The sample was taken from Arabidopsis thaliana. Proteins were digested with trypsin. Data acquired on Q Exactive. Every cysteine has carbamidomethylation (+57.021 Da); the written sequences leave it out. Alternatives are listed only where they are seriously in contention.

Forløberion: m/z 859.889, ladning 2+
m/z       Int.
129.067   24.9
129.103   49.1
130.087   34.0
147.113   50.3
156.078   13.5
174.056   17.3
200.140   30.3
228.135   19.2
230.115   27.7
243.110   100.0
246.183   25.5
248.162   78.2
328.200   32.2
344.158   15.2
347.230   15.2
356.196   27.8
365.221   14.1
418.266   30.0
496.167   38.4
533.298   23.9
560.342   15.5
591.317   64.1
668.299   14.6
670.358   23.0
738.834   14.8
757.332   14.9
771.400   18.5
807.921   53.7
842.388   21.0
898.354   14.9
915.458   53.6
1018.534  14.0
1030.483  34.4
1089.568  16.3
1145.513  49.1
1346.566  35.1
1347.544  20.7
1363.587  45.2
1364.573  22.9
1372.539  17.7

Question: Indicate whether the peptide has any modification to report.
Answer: Yes, the peptide is modified: dioxidation on W5.

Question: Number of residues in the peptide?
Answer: Peptide length = 16 residues.

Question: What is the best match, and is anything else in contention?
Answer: GANLW[Dioxidation]DDGSTHDAVTK, probability 90%

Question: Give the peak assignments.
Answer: 129.067 -> b2; 129.103 -> y1-H2O; 130.087 -> y1-NH3; 147.113 -> y1; 200.140 -> internal-NL-CO; 228.135 -> internal-NL; 243.110 -> b3; 248.162 -> y2; 328.200 -> a4; 347.230 -> y3; 356.196 -> b4; 418.266 -> y4; 533.298 -> y5; 670.358 -> y6; 738.834 -> y13++; 771.400 -> y7; 915.458 -> y9; 1030.483 -> y10; 1145.513 -> y11; 1346.566 -> y12-NH3; 1363.587 -> y12; 1372.539 -> b13

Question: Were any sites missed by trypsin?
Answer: No site was missed.

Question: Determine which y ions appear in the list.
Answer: y1, y2, y3, y4, y5, y6, y7, y9, y10, y11, y12 and y13.

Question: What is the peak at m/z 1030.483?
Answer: The annotation at m/z 1030.483 is y10, which stands for the last 10 residues (DGSTHDAVTK), charge 1+.